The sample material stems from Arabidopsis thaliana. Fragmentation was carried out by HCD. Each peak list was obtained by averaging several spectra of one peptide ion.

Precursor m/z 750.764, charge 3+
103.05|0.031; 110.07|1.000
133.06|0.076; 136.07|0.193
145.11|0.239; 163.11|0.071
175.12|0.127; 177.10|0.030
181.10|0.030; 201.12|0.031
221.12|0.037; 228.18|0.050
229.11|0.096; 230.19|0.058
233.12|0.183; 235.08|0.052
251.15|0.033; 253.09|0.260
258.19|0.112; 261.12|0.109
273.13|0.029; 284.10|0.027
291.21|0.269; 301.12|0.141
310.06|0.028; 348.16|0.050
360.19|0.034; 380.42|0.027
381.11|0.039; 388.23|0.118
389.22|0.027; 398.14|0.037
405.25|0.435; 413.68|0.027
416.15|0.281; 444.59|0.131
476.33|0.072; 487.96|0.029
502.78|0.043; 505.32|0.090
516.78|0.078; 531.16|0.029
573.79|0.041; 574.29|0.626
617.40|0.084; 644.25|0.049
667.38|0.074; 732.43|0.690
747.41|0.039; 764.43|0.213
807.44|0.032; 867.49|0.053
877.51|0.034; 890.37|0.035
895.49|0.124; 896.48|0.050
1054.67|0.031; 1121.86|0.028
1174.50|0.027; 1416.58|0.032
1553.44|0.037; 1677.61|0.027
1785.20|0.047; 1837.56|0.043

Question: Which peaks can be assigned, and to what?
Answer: 110.07 -> imm(H) | 732.43 -> b5 | 574.29 -> b8++ | 405.25 -> b2 | 416.15 -> int(DYH) | 291.21 -> y1 | 253.09 -> int(HD) | 145.11 -> intact tag | 764.43 -> y5 | 136.07 -> imm(Y) | 233.12 -> int(PY-CO) | 301.12 -> int(YH) | 895.49 -> b6 | 388.23 -> y2-NH3 | 258.19 -> b1 | 261.12 -> int(PY) | 229.11 -> int(LD) | 617.40 -> b4 | 516.78 -> b7++ | 667.38 -> y4 | 476.33 -> a3 | 230.19 -> a1 | 867.49 -> a6 | 896.48 -> b6 M+1 | 747.41 -> y5-NH3 | 877.51 -> y6 | 360.19 -> int(PYV) | 201.12 -> int(LD-CO) | 273.13 -> int(YH-CO) | 389.22 -> y2-NH3 M+1

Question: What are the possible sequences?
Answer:
- (itraq4)-LFVLDYHDLLLPYVNK(itraq4), probability 0.99

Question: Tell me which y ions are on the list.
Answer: y1, y4, y5 and y6.